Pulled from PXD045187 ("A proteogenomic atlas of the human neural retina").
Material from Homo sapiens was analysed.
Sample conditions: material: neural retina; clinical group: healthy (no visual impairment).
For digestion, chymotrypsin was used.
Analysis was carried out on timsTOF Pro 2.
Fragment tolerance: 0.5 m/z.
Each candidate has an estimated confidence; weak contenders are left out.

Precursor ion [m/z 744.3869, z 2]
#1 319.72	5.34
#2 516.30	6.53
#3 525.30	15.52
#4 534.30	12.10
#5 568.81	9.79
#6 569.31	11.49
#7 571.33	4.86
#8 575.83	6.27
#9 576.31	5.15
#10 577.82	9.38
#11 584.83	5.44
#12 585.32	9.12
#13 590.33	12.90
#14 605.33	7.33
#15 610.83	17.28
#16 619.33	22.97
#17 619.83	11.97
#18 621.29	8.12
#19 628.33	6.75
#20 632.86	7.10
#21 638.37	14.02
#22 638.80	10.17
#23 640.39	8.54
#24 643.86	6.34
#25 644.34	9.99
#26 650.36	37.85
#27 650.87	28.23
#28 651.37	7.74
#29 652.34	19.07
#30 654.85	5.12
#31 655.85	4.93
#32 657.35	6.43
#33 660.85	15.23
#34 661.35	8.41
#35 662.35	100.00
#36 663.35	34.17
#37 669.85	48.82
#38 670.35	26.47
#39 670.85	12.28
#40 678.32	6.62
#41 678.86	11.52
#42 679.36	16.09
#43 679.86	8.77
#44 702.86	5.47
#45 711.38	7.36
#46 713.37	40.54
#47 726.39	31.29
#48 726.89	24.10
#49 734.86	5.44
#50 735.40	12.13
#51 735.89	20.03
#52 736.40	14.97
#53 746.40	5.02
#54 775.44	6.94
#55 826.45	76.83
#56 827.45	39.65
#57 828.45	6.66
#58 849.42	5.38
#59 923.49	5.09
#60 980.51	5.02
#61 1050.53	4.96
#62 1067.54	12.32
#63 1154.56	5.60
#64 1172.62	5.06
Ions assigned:
534.30  b11++
577.82  b12++
644.34  y7-H2O
650.36  y13++
662.35  y7
663.35  y7 13C
678.86  b14++
713.37  b7
735.40  parent-H2O++
775.44  y8
826.45  b8
827.45  b8 13C
923.49  b9
980.51  b10
1050.53  b11-NH3
1067.54  b11
1154.56  b12
Proposed sequence: TSPGRVDLPGSSTTL [0.99]
Modified residues: none | Molecular formula: C62H106N18O24 | Calculated monoisotopic mass: 1486.7627 Da | Source protein: Sorbin and SH3 domain-containing protein 2 (SORBS2, O94875) | Protein positions: 277-291 | Taxon: Homo sapiens | Measured neutral mass: 1486.759 Da | Termini: one end was not made by the enzyme | Order taken from the database: T1-S2, P3-D7